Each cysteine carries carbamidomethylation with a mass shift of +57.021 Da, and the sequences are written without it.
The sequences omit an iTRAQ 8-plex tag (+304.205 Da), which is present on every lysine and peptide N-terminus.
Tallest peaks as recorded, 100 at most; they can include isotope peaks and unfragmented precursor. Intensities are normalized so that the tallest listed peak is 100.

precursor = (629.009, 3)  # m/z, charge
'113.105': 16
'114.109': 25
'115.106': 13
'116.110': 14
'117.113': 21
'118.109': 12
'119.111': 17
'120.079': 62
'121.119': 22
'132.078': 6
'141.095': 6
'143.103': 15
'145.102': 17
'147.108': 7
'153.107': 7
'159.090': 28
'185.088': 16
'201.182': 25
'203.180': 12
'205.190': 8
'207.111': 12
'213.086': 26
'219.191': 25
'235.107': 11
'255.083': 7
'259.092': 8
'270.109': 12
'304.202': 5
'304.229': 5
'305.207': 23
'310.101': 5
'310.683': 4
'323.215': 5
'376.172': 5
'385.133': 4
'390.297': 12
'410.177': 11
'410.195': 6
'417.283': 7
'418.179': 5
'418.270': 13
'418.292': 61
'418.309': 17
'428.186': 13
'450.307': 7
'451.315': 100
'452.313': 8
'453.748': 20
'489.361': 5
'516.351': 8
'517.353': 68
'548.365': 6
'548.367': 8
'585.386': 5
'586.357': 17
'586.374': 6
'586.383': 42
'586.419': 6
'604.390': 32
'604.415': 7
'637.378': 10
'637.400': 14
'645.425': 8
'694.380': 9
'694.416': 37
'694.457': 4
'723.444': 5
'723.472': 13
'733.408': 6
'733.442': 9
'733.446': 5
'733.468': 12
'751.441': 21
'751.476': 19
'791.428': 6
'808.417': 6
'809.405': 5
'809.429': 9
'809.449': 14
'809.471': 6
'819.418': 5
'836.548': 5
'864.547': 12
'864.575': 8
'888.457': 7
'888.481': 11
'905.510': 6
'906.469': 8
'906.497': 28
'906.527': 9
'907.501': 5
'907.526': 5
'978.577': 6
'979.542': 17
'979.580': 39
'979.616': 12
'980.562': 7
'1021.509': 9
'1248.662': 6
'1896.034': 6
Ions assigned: 451.315 y1 +K | 637.400 y2 +W | 694.416 y3 +G | 809.449 y4 +D | 906.497 y5 +P | 453.748 y5++ | 1021.509 y6 +D | 418.292 b1 +I | 517.353 b2 +V | 604.390 b3 +S | 751.476 b4 +F | 864.547 b5 +L | 979.580 b6 +D | 1248.662 b9 +PDG | 310.683 y2-NH3++ | 791.428 y4-H2O | 888.481 y5-H2O | 586.383 b3-H2O | 733.446 b4-H2O | 390.297 a1 | 489.361 a2 | 723.472 a4 | 836.548 a5 | 185.088 DP-CO internal | 207.111 SF-CO internal | 213.086 DP internal | 235.107 SF internal | 270.109 PDG internal | 385.133 DPDG internal | 159.090 W immonium | 305.207 whole tag | 113.105 reporter ion | 114.109 reporter ion | 115.106 reporter ion | 116.110 reporter ion | 117.113 reporter ion | 118.109 reporter ion | 119.111 reporter ion | 121.119 reporter ion | 452.313 y1 M+1 | 907.501 y5 M+1
Rank 1: IVSFLDPDGWK, 0.99
Modified residues: only the fixed ones | Bond coverage: 10 of 10 | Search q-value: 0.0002 | Protein match: Lactoylglutathione lyase (Ahy_A04g021207, A0A445DJL0) | Location: 263-273 | Taxon: Arachis hypogaea | Observed mass: 1884.005 Da

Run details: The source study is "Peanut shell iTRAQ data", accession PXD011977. The specimen is from Arachis hypogaea. Conditions of this sample: run type: fraction series; material: shell; extract: high-pH reversed-phase peptide fraction; itraq channels: mixed treatment conditions. Protease: trypsin. The experiment used TripleTOF 5600 as its mass spectrometer.